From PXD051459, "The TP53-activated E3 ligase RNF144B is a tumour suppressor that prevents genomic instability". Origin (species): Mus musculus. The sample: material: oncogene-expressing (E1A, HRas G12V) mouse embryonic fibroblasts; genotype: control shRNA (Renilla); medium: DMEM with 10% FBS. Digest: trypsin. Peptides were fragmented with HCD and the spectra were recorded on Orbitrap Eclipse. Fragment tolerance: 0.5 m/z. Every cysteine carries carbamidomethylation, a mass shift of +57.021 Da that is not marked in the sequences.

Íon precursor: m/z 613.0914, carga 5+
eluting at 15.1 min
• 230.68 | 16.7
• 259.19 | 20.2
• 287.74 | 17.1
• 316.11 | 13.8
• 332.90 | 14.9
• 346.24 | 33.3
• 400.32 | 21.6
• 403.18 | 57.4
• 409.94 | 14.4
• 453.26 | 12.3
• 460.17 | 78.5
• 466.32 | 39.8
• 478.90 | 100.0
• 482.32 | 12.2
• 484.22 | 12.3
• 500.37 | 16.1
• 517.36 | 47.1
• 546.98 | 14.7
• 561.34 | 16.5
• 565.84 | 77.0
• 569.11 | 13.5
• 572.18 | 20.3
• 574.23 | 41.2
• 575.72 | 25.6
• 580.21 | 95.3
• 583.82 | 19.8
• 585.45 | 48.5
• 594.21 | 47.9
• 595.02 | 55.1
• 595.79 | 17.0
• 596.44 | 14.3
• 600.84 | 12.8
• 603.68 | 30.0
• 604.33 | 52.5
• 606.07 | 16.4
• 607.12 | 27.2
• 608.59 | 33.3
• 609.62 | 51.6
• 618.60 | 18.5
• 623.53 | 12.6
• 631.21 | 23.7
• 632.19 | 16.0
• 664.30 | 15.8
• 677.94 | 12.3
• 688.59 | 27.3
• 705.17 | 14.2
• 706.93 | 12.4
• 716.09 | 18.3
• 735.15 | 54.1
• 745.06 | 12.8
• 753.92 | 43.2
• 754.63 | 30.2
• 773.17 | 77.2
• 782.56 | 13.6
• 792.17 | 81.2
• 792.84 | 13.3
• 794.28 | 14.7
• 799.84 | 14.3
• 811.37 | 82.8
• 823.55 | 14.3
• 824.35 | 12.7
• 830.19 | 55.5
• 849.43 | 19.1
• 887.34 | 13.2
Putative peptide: RAHTPTPGIYMGRPTHSGGGGGGGGGGGGGGGGGGR [confident, 99%]
Chemical formula: C123H193N49O42S; Error: +0.4 ppm; Intensity explained: 28%; Bond coverage: 10 of 35; Protein: Transformer-2 protein homolog alpha (Tra2a, E9QP00); Taxon: Mus musculus; Residues whose order the peaks leave open: R1-T4, P5-T6, P7-G8, I9-G12, R13-G27, G33-R36
Peak assignments: b6^2 (332.90), y4 (346.24), y5 (403.18), b8^2 (409.94), y6 (460.17), b4 (466.32), y7 (517.36), y8 (574.23), y24^3 (594.21), parent-H2O^5 (609.62), y9 (631.21), b6 (664.30), b27^3 (811.37)